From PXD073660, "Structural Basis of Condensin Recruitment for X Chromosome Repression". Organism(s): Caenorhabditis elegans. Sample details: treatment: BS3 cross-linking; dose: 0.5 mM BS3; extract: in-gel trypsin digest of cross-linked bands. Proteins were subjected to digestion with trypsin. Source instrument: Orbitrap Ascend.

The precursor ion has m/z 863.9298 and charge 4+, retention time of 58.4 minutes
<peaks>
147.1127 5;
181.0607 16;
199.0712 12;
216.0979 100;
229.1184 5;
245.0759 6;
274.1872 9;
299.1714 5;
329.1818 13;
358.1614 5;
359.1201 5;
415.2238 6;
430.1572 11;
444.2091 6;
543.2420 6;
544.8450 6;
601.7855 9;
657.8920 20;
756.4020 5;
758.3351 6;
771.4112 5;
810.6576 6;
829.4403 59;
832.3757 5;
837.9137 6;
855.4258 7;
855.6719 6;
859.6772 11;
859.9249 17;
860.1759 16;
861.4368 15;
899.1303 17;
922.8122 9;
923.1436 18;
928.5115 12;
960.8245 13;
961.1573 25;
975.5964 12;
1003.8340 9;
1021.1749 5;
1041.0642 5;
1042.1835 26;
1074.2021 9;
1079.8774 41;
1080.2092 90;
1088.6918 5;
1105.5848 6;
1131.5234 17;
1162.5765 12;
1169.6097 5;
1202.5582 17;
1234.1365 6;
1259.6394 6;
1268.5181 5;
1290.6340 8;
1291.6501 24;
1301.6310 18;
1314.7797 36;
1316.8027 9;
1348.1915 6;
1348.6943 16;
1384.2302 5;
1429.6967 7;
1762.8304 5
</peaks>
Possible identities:
1) SQLDENAIDEQESYRNM(ox)VPEIGK(cam)NLFLVK | leaning
Peak labels:
<peaks>
147.1127 5 = y1;
181.0607 16 = ?;
199.0712 12 = b2-17;
216.0979 100 = b2;
229.1184 5 = internal-LD;
245.0759 6 = internal-DE;
274.1872 9 = ?;
299.1714 5 = internal-NAI;
329.1818 13 = b3;
358.1614 5 = internal-LDE;
359.1201 5 = internal-DEN;
415.2238 6 = ?;
430.1572 11 = internal-DENA;
444.2091 6 = b4;
543.2420 6 = ?;
544.8450 6 = y9(2+);
601.7855 9 = ?;
657.8920 20 = y11(2+);
756.4020 5 = ?;
758.3351 6 = b7;
771.4112 5 = ?;
810.6576 6 = ?;
829.4403 59 = ?;
832.3757 5 = ?;
837.9137 6 = ?;
855.4258 7 = ?;
855.6719 6 = ?;
859.6772 11 = parent-17(4+);
859.9249 17 = parent-17(4+) 13C;
860.1759 16 = parent-17(4+) 13C2;
861.4368 15 = y21(3+);
899.1303 17 = y22(3+);
922.8122 9 = y23(3+);
923.1436 18 = y23(3+) 13C;
928.5115 12 = ?;
960.8245 13 = y24(3+);
961.1573 25 = y24(3+) 13C;
975.5964 12 = y8;
1003.8340 9 = y25(3+);
1021.1749 5 = ?;
1041.0642 5 = y17(2+);
1042.1835 26 = y26(3+);
1074.2021 9 = ?;
1079.8774 41 = y27(3+);
1080.2092 90 = y27(3+) 13C;
1088.6918 5 = y9;
1105.5848 6 = y18(2+);
1131.5234 17 = ?;
1162.5765 12 = ?;
1169.6097 5 = y19(2+);
1202.5582 17 = ?;
1234.1365 6 = y20(2+);
1259.6394 6 = ?;
1268.5181 5 = ?;
1290.6340 8 = ?;
1291.6501 24 = y21(2+);
1301.6310 18 = ?;
1314.7797 36 = y11;
1316.8027 9 = ?;
1348.1915 6 = y22(2+);
1348.6943 16 = y22(2+) 13C;
1384.2302 5 = ?;
1429.6967 7 = ?;
1762.8304 5 = ?
</peaks>